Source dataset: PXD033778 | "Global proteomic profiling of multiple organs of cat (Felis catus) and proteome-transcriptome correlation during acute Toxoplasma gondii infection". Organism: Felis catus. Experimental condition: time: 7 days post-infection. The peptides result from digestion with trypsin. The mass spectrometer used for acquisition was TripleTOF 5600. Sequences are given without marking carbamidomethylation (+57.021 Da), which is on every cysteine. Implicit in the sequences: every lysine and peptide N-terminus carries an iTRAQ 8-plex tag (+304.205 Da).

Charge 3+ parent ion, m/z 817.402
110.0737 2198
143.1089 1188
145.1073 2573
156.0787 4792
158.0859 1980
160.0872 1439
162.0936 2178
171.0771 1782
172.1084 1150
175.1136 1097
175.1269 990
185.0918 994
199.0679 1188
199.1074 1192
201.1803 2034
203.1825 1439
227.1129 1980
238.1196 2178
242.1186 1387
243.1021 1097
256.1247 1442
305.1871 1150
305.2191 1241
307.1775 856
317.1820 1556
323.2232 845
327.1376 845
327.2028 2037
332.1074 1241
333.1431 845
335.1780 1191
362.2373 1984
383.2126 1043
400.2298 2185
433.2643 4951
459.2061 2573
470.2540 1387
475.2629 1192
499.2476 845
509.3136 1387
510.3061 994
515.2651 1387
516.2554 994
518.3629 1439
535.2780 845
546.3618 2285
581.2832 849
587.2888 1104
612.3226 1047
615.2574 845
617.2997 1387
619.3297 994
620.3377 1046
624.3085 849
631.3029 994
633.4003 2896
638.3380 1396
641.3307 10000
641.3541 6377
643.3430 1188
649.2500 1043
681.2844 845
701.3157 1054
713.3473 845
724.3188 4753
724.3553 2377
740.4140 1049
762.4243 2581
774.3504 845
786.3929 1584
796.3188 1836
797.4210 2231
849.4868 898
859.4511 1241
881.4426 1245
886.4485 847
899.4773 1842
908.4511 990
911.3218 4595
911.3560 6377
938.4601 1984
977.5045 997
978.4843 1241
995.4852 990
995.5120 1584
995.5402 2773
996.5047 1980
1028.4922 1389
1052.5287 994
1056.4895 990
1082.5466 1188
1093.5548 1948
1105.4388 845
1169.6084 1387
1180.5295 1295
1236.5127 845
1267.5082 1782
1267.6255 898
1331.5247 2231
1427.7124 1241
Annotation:
internal SED 332.1074
y4 400.2298
b1 433.2643
a2 518.3629
b2 546.3618
y7-NH3 624.3085
y7 641.3307
y8 740.4140
b4 762.4243
y9 797.4210
y10-NH3 881.4426
y11-H2O 977.5045
y11-NH3 978.4843
y11 995.5402
y12 1082.5466
y13 1169.6084
Best hit: QLSESEDSTSSPTGVPGSPAGR - probable
Mods: only the fixed ones | Formula: C93[13C]7H164N29[15N]O41 | Calculated monoisotopic mass: 2449.1875 Da | Share of listed intensity explained: 22% | Bond coverage: 10 of 21 | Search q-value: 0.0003 | Protein match: TBC1 domain family member 2B (KCNQ2, A0ABI7ZAA3) | Order not shown by the fragments: S3-E4, S5-T9, P12-T13, P16-S18, P19-R22